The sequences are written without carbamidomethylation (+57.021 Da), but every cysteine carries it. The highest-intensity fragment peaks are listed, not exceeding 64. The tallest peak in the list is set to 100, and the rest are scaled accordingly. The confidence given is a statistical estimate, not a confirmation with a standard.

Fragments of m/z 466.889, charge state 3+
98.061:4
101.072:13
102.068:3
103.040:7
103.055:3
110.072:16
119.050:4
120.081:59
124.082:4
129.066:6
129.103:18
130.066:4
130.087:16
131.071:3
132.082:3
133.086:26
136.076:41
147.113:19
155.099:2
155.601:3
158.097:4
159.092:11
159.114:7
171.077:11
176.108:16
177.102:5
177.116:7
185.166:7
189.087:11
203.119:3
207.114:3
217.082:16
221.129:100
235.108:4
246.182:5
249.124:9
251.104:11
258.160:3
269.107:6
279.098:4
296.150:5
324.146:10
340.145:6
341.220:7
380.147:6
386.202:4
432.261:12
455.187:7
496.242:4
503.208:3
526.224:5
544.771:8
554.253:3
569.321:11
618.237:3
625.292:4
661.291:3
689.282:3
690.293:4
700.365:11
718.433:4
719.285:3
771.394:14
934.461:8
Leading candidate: TFTDYAMHWVK
P(correct): 0.99
PTMs: none
Intensity explained: 70%
Precursor neutral mass: 1397.645 Da
Peptide ends: one end was not made by the enzyme
Fragment assignments:
110.07,H immonium
120.08,F immonium
129.10,y1-H2O
130.09,y1-NH3
136.08,Y immonium
147.11,y1
159.09,W immonium
189.09,TD-CO internal
207.11,YA-CO internal
217.08,TD internal
221.13,a2
235.11,YA internal
246.18,y2
249.12,b2
251.10,DY-CO internal
269.11,MH internal
279.10,DY internal
296.15,HW-CO internal
324.15,HW internal
340.15,AMH internal
380.15,TDY internal
386.20,y6 2+
432.26,y3
455.19,MHW internal
503.21,YAMH internal
526.22,AMHW internal
554.25,MHWV internal
569.32,y4
700.37,y5
771.39,y6
934.46,y7

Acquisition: Digestion protease: trypsin. Instrument used: Q Exactive HF. Fragmentation used: HCD.